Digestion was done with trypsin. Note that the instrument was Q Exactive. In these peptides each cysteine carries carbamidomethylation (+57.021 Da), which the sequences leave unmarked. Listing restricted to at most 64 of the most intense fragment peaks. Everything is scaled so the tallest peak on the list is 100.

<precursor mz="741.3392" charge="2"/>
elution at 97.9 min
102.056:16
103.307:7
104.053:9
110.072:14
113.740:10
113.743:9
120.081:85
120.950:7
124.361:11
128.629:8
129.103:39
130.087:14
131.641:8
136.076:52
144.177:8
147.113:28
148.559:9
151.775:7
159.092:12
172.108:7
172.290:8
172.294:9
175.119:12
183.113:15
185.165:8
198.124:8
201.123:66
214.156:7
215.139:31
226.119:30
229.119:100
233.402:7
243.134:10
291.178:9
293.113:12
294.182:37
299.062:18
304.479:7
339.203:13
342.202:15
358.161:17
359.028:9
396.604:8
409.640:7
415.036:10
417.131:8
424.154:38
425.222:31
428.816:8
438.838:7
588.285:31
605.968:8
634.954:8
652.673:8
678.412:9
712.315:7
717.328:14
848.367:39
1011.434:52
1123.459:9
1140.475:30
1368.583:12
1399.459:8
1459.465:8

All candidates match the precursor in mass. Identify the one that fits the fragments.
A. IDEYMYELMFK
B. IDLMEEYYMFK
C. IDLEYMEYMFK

Pick C, IDLEYMEYMFK.

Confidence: almost certain
Assignments: 229.119 is b2; 120.081 is immonium F; 201.123 is a2; 136.076 is immonium Y; 1011.434 is y7; 129.103 is y1-H2O; 848.367 is y6; 424.154 is internal EYM; 294.182 is y2; 215.139 is internal LE-CO; 425.222 is y3; 588.285 is y4; 1140.475 is y8; 147.113 is y1; 358.161 is internal DLE; 102.056 is immonium E; 342.202 is b3; 717.328 is y5; 130.087 is y1-NH3; 293.113 is internal EY; 1368.583 is y10; 243.134 is internal LE; 104.053 is immonium M